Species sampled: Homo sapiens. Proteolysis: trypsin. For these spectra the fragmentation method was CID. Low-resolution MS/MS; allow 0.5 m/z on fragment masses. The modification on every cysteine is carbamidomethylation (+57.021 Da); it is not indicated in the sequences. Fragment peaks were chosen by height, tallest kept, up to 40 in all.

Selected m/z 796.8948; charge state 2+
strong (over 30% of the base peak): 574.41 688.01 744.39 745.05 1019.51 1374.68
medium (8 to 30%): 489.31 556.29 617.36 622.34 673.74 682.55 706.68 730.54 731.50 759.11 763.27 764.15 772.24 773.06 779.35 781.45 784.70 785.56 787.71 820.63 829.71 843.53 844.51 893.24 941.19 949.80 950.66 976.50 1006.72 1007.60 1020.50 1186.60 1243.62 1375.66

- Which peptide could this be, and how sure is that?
  IYPTVNCQPLGMIS (very strong)

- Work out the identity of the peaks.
  b5-H2O (556.29), b5 (574.41), y6 (617.36), b8 (976.50), y9 (1019.51), y9 isotope (1020.50), b10 (1186.60), b11 (1243.62), b12 (1374.68), b12 isotope (1375.66)

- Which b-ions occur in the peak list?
  b5, b8, b10, b11 and b12.

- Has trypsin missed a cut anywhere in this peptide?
  No missed cleavages.

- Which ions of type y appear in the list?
  y6 and y9.